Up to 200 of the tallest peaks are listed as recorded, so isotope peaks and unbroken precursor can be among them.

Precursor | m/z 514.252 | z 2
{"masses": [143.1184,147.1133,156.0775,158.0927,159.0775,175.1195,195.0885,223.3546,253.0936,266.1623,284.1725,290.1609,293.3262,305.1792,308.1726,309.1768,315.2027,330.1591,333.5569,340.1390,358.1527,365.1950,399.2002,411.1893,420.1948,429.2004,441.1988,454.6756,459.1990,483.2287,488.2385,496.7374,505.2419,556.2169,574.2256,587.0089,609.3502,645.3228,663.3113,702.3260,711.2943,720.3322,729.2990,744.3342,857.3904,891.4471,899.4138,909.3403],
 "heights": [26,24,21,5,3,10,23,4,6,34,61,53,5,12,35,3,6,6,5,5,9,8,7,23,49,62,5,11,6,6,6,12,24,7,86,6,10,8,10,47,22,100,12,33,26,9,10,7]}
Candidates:
* GIHGYTDHK - very strong
Mods: none
Formula: C45H66N14O14
Calculated mass: 1026.4883 Da
Backbone bonds with an ion: 6 of 8
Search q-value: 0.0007
What each peak is: a2 = 143.12 | y1 = 147.11 | internal HG = 195.09 | internal DH = 253.09 | y2-H2O = 266.16 | y2 = 284.17 | b3-H2O = 290.16 | b3 = 308.17 | b3 isotope = 309.18 | internal HGY = 358.15 | b4 = 365.20 | y3 = 399.20 | y7-H2O++ = 420.19 | y7++ = 429.20 | b8++ = 441.20 | internal HGYT = 459.20 | y5 = 663.31 | y6-H2O = 702.33 | y6 = 720.33 | b7 = 744.33 | y7 = 857.39

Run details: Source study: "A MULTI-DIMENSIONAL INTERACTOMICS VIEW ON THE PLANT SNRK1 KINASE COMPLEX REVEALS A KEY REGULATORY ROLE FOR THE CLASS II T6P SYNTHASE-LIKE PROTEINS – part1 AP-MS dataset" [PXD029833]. This one is from Arabidopsis thaliana. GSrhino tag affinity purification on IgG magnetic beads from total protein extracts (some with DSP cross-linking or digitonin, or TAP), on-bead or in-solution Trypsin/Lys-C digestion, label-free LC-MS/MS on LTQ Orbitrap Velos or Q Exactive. The protein sample was treated with trypsin for digestion.